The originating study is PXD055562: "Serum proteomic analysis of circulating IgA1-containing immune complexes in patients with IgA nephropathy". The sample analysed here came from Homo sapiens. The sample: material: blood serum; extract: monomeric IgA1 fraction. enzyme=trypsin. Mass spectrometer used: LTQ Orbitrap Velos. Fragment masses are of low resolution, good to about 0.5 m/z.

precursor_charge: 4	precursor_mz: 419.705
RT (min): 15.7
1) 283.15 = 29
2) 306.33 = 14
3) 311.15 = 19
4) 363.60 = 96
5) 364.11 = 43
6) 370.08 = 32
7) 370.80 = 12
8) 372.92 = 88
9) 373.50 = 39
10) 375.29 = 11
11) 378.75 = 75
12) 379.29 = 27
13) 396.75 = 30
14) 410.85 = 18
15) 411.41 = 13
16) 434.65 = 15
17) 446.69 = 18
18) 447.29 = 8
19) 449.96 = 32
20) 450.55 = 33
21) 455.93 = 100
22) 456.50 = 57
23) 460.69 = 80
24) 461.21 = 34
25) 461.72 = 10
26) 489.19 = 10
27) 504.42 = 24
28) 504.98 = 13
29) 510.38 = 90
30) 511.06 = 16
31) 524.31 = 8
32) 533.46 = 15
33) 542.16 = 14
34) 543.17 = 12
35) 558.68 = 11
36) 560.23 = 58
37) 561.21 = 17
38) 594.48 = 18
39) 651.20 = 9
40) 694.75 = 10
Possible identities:
* FYYHGDHPVANSLR, probability 99%
Modifications: none; Chemical formula: C77H106N22O21; Share of listed intensity explained: 41%; Neutral mass: 1674.791 Da; Termini: one end was not made by the enzyme
Annotation:
1) 283.15 = 29 [a2]
2) 306.33 = 14 [b4++]
3) 311.15 = 19 [b2]
4) 363.60 = 96 [?]
5) 364.11 = 43 [?]
6) 370.08 = 32 [?]
7) 370.80 = 12 [?]
8) 372.92 = 88 [?]
9) 373.50 = 39 [?]
10) 375.29 = 11 [y3]
11) 378.75 = 75 [y7++]
12) 379.29 = 27 [?]
13) 396.75 = 30 [b10+++]
14) 410.85 = 18 [?]
15) 411.41 = 13 [?]
16) 434.65 = 15 [?]
17) 446.69 = 18 [?]
18) 447.29 = 8 [y8++]
19) 449.96 = 32 [?]
20) 450.55 = 33 [?]
21) 455.93 = 100 [?]
22) 456.50 = 57 [?]
23) 460.69 = 80 [b7++]
24) 461.21 = 34 [?]
25) 461.72 = 10 [?]
26) 489.19 = 10 [y4]
27) 504.42 = 24 [?]
28) 504.98 = 13 [y9++]
29) 510.38 = 90 [y13+++]
30) 511.06 = 16 [?]
31) 524.31 = 8 [y10-H2O++]
32) 533.46 = 15 [y10++]
33) 542.16 = 14 [?]
34) 543.17 = 12 [?]
35) 558.68 = 11 [b9++]
36) 560.23 = 58 [y5]
37) 561.21 = 17 [y5 13C]
38) 594.48 = 18 [b10++]
39) 651.20 = 9 [?]
40) 694.75 = 10 [b12++]